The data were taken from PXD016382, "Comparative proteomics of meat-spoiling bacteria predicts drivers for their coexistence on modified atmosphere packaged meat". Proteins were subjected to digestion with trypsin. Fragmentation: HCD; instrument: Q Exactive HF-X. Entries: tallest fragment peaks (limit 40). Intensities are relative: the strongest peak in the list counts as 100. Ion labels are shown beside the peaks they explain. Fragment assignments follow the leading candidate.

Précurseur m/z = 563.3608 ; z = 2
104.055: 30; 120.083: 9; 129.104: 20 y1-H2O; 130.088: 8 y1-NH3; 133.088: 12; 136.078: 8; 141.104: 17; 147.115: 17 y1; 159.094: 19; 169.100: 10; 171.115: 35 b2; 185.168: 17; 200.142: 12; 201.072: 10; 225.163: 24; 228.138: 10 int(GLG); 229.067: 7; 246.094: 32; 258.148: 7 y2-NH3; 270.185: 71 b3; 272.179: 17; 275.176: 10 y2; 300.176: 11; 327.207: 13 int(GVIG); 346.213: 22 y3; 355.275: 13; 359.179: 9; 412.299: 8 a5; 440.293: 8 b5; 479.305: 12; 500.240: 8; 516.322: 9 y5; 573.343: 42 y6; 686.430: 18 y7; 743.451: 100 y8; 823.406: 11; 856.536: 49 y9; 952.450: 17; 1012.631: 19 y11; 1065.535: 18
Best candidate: IGVIGLGGIAQK
Match confidence: very high, 99%
Mods: none
Formula: C51H92N14O14
Theoretical neutral mass: 1124.6917 Da
Mass error: +13.6 ppm
Explained intensity: 59%
Cleavages seen: 10 of 11
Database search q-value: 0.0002
Neutral mass: 1124.707 Da
Order not fixed by the main ion series: G8-I9